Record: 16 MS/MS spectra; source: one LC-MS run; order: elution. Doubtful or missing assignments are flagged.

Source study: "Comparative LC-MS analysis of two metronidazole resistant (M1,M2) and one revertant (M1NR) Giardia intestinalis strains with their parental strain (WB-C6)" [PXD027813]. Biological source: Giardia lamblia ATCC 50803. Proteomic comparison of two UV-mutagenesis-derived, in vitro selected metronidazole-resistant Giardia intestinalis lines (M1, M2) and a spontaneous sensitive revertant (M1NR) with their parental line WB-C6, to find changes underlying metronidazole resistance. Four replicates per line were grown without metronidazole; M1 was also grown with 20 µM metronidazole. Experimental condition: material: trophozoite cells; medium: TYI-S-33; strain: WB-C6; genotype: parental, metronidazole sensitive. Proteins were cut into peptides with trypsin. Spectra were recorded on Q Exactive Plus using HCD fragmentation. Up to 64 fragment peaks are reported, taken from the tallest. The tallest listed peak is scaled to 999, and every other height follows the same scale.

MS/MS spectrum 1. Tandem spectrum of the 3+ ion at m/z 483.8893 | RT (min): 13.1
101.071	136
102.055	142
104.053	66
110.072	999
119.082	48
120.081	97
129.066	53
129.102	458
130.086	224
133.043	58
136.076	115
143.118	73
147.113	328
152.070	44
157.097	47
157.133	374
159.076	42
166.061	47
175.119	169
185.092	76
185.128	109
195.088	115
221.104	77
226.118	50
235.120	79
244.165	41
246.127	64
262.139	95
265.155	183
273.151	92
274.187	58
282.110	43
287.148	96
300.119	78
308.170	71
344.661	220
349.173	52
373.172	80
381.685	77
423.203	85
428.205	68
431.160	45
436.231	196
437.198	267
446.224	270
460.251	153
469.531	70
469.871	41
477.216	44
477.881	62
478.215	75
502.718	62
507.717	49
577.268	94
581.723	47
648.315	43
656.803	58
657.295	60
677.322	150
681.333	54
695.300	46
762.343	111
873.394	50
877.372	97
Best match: no peptide assigned

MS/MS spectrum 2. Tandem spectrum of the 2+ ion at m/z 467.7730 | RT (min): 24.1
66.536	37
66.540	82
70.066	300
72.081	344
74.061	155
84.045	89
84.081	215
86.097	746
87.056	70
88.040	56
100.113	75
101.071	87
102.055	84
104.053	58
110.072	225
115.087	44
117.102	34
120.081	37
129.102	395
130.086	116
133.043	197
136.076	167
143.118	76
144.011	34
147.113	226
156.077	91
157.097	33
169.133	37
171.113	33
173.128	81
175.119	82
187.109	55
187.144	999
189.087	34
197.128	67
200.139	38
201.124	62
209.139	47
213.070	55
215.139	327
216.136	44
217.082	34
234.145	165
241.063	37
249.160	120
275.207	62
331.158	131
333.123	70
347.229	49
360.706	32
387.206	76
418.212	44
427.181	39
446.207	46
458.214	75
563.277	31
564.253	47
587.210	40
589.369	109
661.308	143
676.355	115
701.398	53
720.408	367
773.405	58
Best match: TLMSNLKK 50%
Fragment annotation: y1 at 147.113 | y2 at 275.207 | y5 at 589.369 | y6 at 720.408 | y6++ at 360.706 | b2 at 215.139 | y1-H2O at 129.102 | y1-NH3 at 130.086 | b2-H2O at 197.128 | a1 at 74.061 | a2 at 187.144 | MSN internal at 333.123 | LMSN internal at 446.207 | imm. K-NH3 at 84.081 | imm. L/I at 86.097 | imm. N at 87.056 | imm. M at 104.053
Apparently also in the isolation window: C(+57.02)PDDVISK, 2+, precursor 467.22. Ions: y2 at 234.145 | y3 at 347.229 | b5 at 587.210 | y6 at 676.355 | y7 at 773.405

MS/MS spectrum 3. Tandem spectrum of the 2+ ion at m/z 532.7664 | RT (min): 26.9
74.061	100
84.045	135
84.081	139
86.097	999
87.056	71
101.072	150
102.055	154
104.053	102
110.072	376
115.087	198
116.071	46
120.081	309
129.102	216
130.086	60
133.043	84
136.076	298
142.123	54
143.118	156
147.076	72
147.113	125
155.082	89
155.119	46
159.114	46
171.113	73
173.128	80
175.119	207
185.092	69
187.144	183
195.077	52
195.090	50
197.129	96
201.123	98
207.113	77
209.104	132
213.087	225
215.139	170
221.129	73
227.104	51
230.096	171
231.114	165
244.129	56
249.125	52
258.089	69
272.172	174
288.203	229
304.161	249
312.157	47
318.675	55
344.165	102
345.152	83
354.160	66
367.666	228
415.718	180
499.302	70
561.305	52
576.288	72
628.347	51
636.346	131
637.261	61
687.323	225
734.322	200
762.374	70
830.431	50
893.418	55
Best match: no confident match

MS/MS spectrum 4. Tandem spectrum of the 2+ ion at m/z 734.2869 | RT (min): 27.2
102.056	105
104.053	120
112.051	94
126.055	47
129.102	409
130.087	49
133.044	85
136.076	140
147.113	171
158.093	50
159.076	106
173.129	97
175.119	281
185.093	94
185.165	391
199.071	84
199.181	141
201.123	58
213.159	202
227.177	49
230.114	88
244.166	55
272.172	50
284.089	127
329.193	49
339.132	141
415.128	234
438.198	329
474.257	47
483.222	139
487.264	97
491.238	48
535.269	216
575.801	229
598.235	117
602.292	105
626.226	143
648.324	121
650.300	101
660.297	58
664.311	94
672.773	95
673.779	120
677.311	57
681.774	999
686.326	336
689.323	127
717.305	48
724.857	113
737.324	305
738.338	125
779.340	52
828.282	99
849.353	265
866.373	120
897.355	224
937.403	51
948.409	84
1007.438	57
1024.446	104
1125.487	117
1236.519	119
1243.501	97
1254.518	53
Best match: no reliable match
Several fragments fit a peptide of similar m/z: VIETSASGDSVC(+57.02)NK, 2+, precursor 733.84. Ions: y1 at 147.113 | b2 at 213.159 | y7 at 779.340 | y8 at 866.373 | y9 at 937.403 | y11 at 1125.487 | y12 at 1254.518

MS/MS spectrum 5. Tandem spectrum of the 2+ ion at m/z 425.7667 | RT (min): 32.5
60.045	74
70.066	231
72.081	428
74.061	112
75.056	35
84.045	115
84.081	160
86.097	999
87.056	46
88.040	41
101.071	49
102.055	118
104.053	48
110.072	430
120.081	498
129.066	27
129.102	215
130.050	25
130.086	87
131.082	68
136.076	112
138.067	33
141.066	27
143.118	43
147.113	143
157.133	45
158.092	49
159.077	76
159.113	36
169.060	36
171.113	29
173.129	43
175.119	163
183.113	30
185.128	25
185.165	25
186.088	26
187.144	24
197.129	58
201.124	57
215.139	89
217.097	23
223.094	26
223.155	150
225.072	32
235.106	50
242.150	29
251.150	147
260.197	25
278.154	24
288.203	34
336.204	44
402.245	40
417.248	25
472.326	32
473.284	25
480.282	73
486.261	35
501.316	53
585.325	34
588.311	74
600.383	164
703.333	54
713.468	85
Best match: not identified

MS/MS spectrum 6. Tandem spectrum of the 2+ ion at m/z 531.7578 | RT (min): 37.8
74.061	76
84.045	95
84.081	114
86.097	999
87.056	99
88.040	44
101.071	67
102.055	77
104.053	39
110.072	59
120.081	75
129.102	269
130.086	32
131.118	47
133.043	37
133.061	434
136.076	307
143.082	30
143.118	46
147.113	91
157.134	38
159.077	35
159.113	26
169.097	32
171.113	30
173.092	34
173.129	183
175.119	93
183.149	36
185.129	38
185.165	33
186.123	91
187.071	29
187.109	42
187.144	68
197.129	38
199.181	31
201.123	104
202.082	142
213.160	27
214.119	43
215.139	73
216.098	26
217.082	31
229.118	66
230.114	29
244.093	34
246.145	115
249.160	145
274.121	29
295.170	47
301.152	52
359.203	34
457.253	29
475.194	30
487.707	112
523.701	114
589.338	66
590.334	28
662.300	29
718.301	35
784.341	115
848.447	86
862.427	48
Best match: not identified

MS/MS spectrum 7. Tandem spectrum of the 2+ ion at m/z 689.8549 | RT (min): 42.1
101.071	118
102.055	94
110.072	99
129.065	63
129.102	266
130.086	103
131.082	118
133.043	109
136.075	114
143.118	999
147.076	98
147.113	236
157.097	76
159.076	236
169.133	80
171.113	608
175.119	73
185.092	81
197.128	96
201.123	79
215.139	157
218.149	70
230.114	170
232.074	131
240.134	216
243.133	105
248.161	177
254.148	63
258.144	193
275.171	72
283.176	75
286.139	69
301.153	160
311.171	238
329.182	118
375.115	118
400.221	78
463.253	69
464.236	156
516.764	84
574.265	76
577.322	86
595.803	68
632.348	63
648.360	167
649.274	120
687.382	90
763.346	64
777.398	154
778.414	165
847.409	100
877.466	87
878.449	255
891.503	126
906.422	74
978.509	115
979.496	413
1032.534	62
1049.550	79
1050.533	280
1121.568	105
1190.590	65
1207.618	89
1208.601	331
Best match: DGSDILSRPGYAK 85%
Fragment annotation: y1 at 147.113 | y2 at 218.149 | y7 at 778.414 | y8 at 891.503 | b4 at 375.115 | y1-H2O at 129.102 | y1-NH3 at 130.086 | y2-NH3 at 201.123 | imm. Y at 136.075

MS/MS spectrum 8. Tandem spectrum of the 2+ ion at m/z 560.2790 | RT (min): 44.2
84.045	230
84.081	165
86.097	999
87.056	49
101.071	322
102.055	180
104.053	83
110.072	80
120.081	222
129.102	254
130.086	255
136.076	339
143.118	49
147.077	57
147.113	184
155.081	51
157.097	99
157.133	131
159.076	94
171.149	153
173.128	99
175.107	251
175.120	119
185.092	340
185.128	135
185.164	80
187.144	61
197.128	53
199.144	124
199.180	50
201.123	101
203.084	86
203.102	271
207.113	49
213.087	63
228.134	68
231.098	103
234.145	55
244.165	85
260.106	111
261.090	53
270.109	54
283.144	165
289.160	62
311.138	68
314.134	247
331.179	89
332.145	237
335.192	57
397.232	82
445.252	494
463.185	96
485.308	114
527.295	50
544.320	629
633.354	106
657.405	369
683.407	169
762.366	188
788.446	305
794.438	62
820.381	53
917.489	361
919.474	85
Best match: EEDLNALTSK 60%
Fragment annotation: y1 at 147.113 | y2 at 234.145 | y3 at 335.192 | y6 at 633.354 | y1-H2O at 129.102 | y1-NH3 at 130.086 | a1 at 102.055 | a2 at 231.098 | imm. E-H2O at 84.045 | imm. K-NH3 at 84.081 | imm. L/I at 86.097 | imm. N at 87.056

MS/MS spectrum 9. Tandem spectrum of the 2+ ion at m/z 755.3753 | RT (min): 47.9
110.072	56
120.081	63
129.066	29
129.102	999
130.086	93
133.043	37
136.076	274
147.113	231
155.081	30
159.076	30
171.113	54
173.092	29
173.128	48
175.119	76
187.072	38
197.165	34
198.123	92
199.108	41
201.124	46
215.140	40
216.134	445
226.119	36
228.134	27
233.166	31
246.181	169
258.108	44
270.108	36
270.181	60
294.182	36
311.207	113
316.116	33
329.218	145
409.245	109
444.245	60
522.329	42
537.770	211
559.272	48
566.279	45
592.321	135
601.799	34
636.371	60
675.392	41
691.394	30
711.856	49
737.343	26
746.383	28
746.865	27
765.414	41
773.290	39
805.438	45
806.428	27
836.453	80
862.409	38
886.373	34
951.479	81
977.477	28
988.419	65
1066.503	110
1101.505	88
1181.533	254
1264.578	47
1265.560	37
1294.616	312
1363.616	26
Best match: M(+15.99)KM(+15.99)EELHGLYVK 40%
Fragment annotation: y1 at 147.113 | y2 at 246.181 | y3 at 409.245 | y4 at 522.329 | b8 at 988.419 | b9 at 1101.505 | b10 at 1264.578 | y1-H2O at 129.102 | y1-NH3 at 130.086 | parent-NH3++ at 746.865 | imm. H at 110.072 | imm. Y at 136.076

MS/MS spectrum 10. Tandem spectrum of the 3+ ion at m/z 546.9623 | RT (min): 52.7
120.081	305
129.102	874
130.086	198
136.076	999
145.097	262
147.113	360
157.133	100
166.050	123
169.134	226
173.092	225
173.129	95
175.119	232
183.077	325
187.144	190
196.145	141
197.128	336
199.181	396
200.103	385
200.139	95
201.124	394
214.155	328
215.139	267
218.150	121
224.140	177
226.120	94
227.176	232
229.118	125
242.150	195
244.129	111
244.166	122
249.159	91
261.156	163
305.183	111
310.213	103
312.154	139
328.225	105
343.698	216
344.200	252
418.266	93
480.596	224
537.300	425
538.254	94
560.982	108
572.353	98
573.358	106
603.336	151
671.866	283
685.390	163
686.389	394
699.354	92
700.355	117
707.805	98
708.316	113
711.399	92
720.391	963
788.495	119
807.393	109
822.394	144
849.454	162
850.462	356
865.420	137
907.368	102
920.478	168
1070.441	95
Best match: AQPPVDEIKENLSAK 90%
Fragment annotation: y1 at 147.113 | y2 at 218.150 | y3 at 305.183 | y4 at 418.266 | y12++ at 671.866 | y13++ at 720.391 | y13+++ at 480.596 | b2 at 200.103 | y1-H2O at 129.102 | y1-NH3 at 130.086 | y2-H2O at 200.139 | y2-NH3 at 201.124 | b2-NH3 at 183.077 | PVD internal at 312.154 | PPVDE internal at 538.254

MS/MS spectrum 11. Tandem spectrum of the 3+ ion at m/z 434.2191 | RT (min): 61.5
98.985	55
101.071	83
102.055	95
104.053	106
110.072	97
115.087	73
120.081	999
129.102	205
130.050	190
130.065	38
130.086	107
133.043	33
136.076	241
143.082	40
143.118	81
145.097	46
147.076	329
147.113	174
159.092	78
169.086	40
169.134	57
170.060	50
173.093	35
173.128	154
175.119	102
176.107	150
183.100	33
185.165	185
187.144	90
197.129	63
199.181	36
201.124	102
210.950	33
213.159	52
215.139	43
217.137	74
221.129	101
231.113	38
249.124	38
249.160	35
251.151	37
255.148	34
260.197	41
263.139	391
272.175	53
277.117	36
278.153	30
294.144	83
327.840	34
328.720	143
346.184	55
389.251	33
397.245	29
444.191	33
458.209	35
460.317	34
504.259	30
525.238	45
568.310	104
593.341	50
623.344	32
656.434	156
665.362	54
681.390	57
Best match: no peptide assigned

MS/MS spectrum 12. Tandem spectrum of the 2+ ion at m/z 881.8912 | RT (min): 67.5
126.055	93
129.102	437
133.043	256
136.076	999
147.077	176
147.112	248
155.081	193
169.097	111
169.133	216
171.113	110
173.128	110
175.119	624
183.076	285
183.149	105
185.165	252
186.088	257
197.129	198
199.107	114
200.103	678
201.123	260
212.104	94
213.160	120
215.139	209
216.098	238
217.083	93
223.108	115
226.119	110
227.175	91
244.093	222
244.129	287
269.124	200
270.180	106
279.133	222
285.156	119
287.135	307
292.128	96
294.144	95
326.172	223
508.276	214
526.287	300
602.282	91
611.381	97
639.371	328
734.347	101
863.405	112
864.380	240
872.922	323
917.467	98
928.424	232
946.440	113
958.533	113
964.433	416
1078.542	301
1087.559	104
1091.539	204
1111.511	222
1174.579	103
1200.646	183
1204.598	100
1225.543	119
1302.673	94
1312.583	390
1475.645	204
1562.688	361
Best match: no peptide assigned

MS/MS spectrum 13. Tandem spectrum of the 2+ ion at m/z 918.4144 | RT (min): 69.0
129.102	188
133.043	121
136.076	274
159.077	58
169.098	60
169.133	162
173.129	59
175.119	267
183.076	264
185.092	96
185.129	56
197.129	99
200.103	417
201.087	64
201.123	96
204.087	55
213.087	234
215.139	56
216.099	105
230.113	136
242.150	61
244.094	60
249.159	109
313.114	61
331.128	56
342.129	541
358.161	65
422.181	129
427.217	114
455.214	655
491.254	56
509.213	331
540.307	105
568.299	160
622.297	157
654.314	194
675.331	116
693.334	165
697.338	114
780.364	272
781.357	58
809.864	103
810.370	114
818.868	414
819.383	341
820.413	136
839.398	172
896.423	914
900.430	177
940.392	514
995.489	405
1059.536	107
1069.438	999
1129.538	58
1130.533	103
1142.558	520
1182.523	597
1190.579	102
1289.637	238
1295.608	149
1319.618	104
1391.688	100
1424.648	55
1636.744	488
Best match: AQPDELIEC(+57.02)SALSSC(+57.02)R 99%
Fragment annotation: y1 at 175.119 | y3 at 422.181 | y4 at 509.213 | y5 at 622.297 | y6 at 693.334 | y7 at 780.364 | y8 at 940.392 | y9 at 1069.438 | y10 at 1182.523 | y11 at 1295.608 | y12 at 1424.648 | y14++ at 818.868 | b2 at 200.103 | b6 at 654.314 | y14-H2O++ at 809.864 | b2-NH3 at 183.076 | SA internal at 159.077 | LS-CO internal at 173.129 | PD-CO internal at 185.092 | AL internal at 185.129 | LS internal at 201.123 | PD internal at 213.087 | PDE internal at 342.129 | DEL internal at 358.161 | PDEL internal at 455.214 | PDELI internal at 568.299 | PDELIE internal at 697.338 | imm. C(cam) at 133.043 | y14-H2O++ iso1 at 810.370

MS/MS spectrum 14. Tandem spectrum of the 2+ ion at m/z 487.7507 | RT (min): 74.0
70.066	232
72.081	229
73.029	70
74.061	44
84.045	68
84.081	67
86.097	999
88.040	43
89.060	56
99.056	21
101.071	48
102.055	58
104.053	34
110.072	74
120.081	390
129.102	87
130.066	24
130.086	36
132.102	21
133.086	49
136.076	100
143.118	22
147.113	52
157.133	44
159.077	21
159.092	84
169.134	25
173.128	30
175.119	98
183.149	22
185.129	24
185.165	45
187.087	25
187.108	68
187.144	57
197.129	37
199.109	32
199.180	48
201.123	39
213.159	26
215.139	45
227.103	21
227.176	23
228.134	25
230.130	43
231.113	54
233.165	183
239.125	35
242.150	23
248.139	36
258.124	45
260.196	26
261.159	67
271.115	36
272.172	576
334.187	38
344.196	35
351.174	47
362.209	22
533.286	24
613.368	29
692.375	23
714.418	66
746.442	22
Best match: no peptide assigned

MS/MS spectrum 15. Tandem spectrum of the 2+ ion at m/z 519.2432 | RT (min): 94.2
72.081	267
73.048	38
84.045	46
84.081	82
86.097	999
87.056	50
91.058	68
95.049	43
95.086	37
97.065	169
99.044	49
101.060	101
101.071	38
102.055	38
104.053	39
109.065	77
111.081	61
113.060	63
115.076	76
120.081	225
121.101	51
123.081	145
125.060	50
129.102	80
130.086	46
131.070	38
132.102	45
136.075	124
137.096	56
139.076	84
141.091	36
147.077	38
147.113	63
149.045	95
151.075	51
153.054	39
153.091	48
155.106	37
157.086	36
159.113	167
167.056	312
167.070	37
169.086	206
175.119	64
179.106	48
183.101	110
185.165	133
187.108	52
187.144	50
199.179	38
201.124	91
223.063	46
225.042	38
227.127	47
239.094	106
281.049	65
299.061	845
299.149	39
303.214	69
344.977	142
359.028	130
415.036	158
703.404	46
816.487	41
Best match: not identified

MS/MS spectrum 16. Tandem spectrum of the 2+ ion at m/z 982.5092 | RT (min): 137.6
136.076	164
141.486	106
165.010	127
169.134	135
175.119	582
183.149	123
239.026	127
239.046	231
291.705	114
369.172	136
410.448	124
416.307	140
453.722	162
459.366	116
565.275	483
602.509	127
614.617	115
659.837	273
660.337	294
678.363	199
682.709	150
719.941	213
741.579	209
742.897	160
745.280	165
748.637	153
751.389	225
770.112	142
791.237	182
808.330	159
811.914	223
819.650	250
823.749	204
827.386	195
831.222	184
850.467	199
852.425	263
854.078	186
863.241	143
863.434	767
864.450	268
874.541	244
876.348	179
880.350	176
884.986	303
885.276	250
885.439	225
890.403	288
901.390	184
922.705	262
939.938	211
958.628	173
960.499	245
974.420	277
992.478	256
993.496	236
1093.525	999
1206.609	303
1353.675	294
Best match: unknown